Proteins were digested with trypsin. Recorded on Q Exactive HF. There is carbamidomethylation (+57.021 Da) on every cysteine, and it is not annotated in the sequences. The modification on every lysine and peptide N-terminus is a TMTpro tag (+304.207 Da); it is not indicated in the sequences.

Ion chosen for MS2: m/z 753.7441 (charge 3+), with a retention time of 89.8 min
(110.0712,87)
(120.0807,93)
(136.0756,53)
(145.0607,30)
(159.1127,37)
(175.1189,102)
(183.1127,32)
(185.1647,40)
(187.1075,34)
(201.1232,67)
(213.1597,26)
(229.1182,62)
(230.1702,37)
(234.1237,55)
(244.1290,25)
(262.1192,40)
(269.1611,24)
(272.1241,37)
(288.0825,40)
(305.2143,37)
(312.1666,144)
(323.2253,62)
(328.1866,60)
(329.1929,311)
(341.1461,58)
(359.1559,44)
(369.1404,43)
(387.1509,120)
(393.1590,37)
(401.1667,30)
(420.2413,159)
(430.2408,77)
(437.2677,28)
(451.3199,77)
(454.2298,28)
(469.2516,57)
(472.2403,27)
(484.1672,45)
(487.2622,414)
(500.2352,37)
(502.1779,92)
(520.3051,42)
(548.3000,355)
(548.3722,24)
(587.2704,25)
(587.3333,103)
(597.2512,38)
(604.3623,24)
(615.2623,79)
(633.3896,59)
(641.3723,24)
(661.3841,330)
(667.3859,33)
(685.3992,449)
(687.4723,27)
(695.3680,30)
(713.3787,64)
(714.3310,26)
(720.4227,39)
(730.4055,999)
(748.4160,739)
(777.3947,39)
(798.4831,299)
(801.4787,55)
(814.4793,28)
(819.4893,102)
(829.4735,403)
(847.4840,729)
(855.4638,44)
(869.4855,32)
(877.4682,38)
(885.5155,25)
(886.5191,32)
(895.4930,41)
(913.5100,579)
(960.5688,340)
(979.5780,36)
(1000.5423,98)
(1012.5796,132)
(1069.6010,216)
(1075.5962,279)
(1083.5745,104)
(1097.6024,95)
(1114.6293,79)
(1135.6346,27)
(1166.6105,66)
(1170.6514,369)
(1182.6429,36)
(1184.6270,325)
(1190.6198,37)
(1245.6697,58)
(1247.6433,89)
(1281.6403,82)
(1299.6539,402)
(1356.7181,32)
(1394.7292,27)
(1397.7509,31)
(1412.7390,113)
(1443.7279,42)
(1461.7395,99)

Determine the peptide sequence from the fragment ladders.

The precursor ion at m/z 753.7441 carries charge 3+, so its neutral mass is 2258.210 Da.

The y ladder begins at 19.018 (water plus a proton) and is read from the C-terminus:
y1 175.1189: +156.1011 = R
y3 329.1929: +154.0740 = maybe G + P; order not shown
y4 430.2408: +101.0479 = T
y5 487.2622: +57.0214 = G
y7 685.3992: +198.1370 = a gap consistent with V + V
y8 798.4831: +113.0839 = L/I
y9 913.5100: +115.0269 = D
y10 1012.5796: +99.0696 = V
y11 1069.6010: +57.0214 = G
y12 1184.6270: +115.0260 = a gap consistent with D
y13 1299.6539: +115.0269 = D
y14 1412.7390: +113.0851 = L/I
Remaining mass between the last y ion and MH+: 846.48 = residues left unassigned

b-ion series, N-terminus onward, starting at 1.007 (a proton):
b1 420.2413: +419.2340 = D with the terminal +304.21
b2 548.3000: +128.0587 = Q
b3 661.3841: +113.0841 = L/I
b4 748.4160: +87.0319 = S
b5 847.4840: +99.0680 = V
b6 960.5688: +113.0848 = L/I
b7 1075.5962: +115.0274 = D
b8 1190.6198: +115.0236 = a gap consistent with D
b9 1247.6433: +57.0235 = G
b11 1461.7395: +214.0962 = maybe D + V; order not shown

These steps get as far as DQLSVLD[115.0236]GVDL[198.1370]GT[154.0740]R, leaving the gaps open. L = Leu or Ile.

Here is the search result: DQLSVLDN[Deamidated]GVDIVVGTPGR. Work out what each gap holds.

115.0236 Da is N[Deamidated], whose residues add up to 115.027.
198.1370 Da is VV, whose residues add up to 198.137.
154.0740 Da is PG, whose residues add up to 154.074.
Its calculated mass is 2258.208 Da, and the precursor gives 2258.210.

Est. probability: 0.99
Marked peaks:
730.4055 b4-H2O
748.4160 b4
847.4840 b5
913.5100 y9
685.3992 y7
487.2622 y5
829.4735 b5-H2O
1299.6539 y13
548.3000 b2
960.5688 b6
661.3841 b3
1184.6270 y12
329.1929 y3
798.4831 y8
1075.5962 b7
1069.6010 y11
420.2413 b1
312.1666 y3-NH3
1012.5796 y10
387.1509 int(DN[Deamidated]GV)
1412.7390 y14
819.4893 a5
175.1189 y1
1461.7395 b11
1247.6433 b9
1281.6403 y13-H2O
430.2408 y4
201.1232 int(LS)
1166.6105 y12-H2O
229.1182 int(LD)
328.1866 int(VLD)
633.3896 a3
469.2516 y5-H2O
1443.7279 b11-H2O
520.3051 a2
895.4930 y9-H2O
185.1647 int(VL-CO)
288.0825 int(DN[Deamidated]G)
720.4227 a4
159.1127 int(SV-CO)
305.2143 intact tag
1190.6198 b8
272.1241 int(N[Deamidated]GV)
187.1075 int(SV)
667.3859 y7-H2O
183.1127 int(LS-H2O)
401.1667 int(LDN[Deamidated]G)
1394.7292 y14-H2O
213.1597 int(VL)